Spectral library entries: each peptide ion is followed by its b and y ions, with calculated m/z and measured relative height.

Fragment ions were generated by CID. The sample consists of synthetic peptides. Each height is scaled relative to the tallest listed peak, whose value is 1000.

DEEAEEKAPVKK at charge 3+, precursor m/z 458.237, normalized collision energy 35
mz=147.113; rel=40; ion=y1
mz=236.168; rel=60; ion=y4 2+
mz=245.077; rel=190; ion=b2
mz=271.687; rel=40; ion=y5 2+
mz=275.208; rel=30; ion=y2
mz=335.734; rel=40; ion=y6 2+
mz=374.276; rel=60; ion=y3
mz=400.255; rel=180; ion=y7 2+
mz=416.172; rel=290; ion=b7 2+
mz=445.157; rel=30; ion=b4
mz=451.691; rel=260; ion=b8 2+
mz=464.777; rel=40; ion=y8 2+
mz=471.329; rel=220; ion=y4
mz=500.295; rel=580; ion=y9 2+
mz=542.366; rel=110; ion=y5
mz=549.751; rel=20; ion=b10 2+
mz=564.817; rel=1000; ion=y10 2+
mz=574.199; rel=210; ion=b5
mz=613.799; rel=100; ion=b11 2+
mz=629.338; rel=170; ion=y11 2+
mz=670.461; rel=20; ion=y6
mz=703.242; rel=30; ion=b6
mz=799.504; rel=10; ion=y7
mz=831.337; rel=30; ion=b7
mz=902.374; rel=30; ion=b8
mz=1098.495; rel=20; ion=b10

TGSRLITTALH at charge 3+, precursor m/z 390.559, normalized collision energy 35
mz=156.077; rel=120; ion=y1
mz=159.076; rel=120; ion=b2
mz=221.126; rel=80; ion=y4 2+
mz=258.150; rel=60; ion=b5 2+
mz=269.161; rel=60; ion=y2
mz=271.650; rel=260; ion=y5 2+
mz=314.692; rel=560; ion=b6 2+
mz=328.192; rel=40; ion=y6 2+
mz=340.198; rel=200; ion=y3
mz=365.216; rel=220; ion=b7 2+
mz=384.734; rel=200; ion=y7 2+
mz=402.210; rel=40; ion=b4
mz=415.740; rel=40; ion=b8 2+
mz=441.246; rel=440; ion=y4
mz=451.259; rel=40; ion=b9 2+
mz=462.785; rel=40; ion=y8 2+
mz=506.301; rel=700; ion=y9 2+
mz=515.294; rel=140; ion=b5
mz=534.812; rel=460; ion=y10 2+
mz=542.293; rel=1000; ion=y5
mz=628.378; rel=220; ion=b6
mz=729.425; rel=20; ion=b7

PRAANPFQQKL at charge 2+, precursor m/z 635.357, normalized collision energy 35
mz=254.161; rel=40; ion=b2
mz=255.643; rel=20; ion=b5 2+
mz=260.197; rel=90; ion=y2
mz=304.169; rel=30; ion=b6 2+
mz=325.198; rel=20; ion=b3
mz=377.703; rel=40; ion=b7 2+
mz=388.255; rel=20; ion=y3
mz=396.235; rel=60; ion=b4
mz=441.733; rel=70; ion=b8 2+
mz=505.762; rel=170; ion=b9 2+
mz=508.780; rel=10; ion=y9 2+
mz=510.278; rel=500; ion=b5
mz=569.809; rel=1000; ion=b10 2+
mz=586.830; rel=70; ion=y10 2+
mz=607.331; rel=80; ion=b6
mz=663.382; rel=10; ion=y5
mz=754.399; rel=220; ion=b7
mz=760.435; rel=200; ion=y6
mz=874.478; rel=30; ion=y7
mz=882.458; rel=410; ion=b8
mz=945.515; rel=20; ion=y8
mz=1010.517; rel=400; ion=b9
mz=1016.552; rel=60; ion=y9
mz=1138.612; rel=10; ion=b10

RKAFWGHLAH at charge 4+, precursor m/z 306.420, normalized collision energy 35
mz=143.105; rel=43; ion=b2 2+
mz=156.077; rel=404; ion=y1
mz=170.603; rel=213; ion=y3 2+
mz=178.624; rel=106; ion=b3 2+
mz=227.114; rel=213; ion=y2
mz=239.132; rel=128; ion=y4 2+
mz=249.475; rel=21; ion=b6 3+
mz=252.158; rel=85; ion=b4 2+
mz=267.643; rel=234; ion=y5 2+
mz=285.203; rel=255; ion=b2
mz=289.814; rel=192; ion=y7 3+
mz=295.161; rel=1000; ion=b7 3+
mz=313.493; rel=21; ion=y8 3+
mz=332.856; rel=43; ion=b8 3+
mz=340.198; rel=383; ion=y3
mz=356.240; rel=85; ion=b3
mz=356.535; rel=43; ion=b9 3+
mz=360.682; rel=681; ion=y6 2+
mz=373.708; rel=64; ion=b6 2+
mz=434.217; rel=234; ion=y7 2+
mz=442.238; rel=638; ion=b7 2+
mz=469.735; rel=106; ion=y8 2+
mz=477.257; rel=43; ion=y4
mz=534.278; rel=128; ion=y5

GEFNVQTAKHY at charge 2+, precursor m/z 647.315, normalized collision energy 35
mz=187.071; rel=20; ion=b2
mz=319.140; rel=390; ion=y2
mz=334.140; rel=60; ion=b3
mz=423.727; rel=20; ion=y7 2+
mz=447.235; rel=100; ion=y3
mz=448.183; rel=80; ion=b4
mz=480.749; rel=150; ion=y8 2+
mz=488.248; rel=10; ion=b9 2+
mz=518.272; rel=120; ion=y4
mz=547.251; rel=240; ion=b5
mz=554.283; rel=1000; ion=y9 2+
mz=556.778; rel=330; ion=b10 2+
mz=619.320; rel=420; ion=y5
mz=675.310; rel=30; ion=b6
mz=747.378; rel=290; ion=y6
mz=776.357; rel=30; ion=b7
mz=846.447; rel=210; ion=y7
mz=847.394; rel=160; ion=b8
mz=960.490; rel=140; ion=y8
mz=975.489; rel=50; ion=b9
mz=1107.558; rel=50; ion=y9

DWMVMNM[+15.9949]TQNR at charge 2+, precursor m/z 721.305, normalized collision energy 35
mz=289.162; rel=130; ion=y2
mz=302.114; rel=340; ion=b2
mz=390.177; rel=10; ion=y6 2+
mz=417.220; rel=110; ion=y3
mz=433.154; rel=460; ion=b3
mz=455.697; rel=30; ion=y7 2+
mz=505.231; rel=40; ion=y8 2+
mz=518.268; rel=330; ion=y4
mz=532.222; rel=420; ion=b4
mz=570.752; rel=330; ion=y9 2+
mz=663.263; rel=350; ion=b5
mz=665.304; rel=180; ion=y5
mz=777.306; rel=50; ion=b6
mz=779.346; rel=700; ion=y6
mz=910.387; rel=1000; ion=y7
mz=924.341; rel=210; ion=b7
mz=1009.455; rel=540; ion=y8
mz=1025.389; rel=90; ion=b8
mz=1140.496; rel=150; ion=y9
mz=1153.448; rel=150; ion=b9
mz=1267.490; rel=80; ion=b10